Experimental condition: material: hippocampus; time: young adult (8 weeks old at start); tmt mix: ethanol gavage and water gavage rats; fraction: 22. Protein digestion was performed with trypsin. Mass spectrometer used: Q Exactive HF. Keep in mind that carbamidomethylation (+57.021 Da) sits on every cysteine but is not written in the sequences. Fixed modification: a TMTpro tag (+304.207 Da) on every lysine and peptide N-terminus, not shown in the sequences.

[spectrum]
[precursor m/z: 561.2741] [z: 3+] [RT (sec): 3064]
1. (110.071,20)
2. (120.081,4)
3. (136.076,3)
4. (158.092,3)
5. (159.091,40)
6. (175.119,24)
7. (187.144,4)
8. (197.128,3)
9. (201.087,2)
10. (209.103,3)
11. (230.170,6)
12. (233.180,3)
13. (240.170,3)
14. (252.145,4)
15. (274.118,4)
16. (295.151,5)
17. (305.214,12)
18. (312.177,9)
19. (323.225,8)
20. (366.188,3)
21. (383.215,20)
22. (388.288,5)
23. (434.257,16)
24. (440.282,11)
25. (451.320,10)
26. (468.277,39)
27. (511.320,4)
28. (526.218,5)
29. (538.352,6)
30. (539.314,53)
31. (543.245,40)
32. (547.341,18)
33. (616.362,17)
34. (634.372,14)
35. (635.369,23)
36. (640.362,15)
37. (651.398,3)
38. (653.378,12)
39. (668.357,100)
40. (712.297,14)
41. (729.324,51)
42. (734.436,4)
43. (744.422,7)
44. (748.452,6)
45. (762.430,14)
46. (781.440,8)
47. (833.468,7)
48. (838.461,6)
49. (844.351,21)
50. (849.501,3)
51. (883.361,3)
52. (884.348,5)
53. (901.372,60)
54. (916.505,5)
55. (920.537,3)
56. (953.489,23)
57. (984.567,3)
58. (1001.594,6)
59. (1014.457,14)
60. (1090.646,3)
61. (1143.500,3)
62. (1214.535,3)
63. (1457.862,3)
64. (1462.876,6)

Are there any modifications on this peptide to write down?
Nope.

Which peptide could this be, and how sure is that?
YAELGDWCAHR
Assignment confidence: firm

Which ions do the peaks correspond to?
mz,ion
110.071,imm(H)
136.076,imm(Y)
158.092,y(1)-NH3+
159.091,imm(W)
175.119,y(1)+
201.087,int(AE)
209.103,int(AH)
295.151,y(2)-NH3+
305.214,whole tag
312.177,y(2)+
366.188,y(3)-NH3+
383.215,y(3)+
440.282,a(1)+
468.277,b(1)+
511.320,a(2)+
526.218,y(4)-NH3+
539.314,b(2)+
543.245,y(4)+
640.362,a(3)+
668.357,b(3)+
712.297,y(5)-NH3+
729.324,y(5)+
781.440,b(4)+
838.461,b(5)+
844.351,y(6)+
883.361,y(7)-H2O+
884.348,y(7)-NH3+
901.372,y(7)+
953.489,b(6)+
1014.457,y(8)+
1143.500,y(9)+
1214.535,y(10)+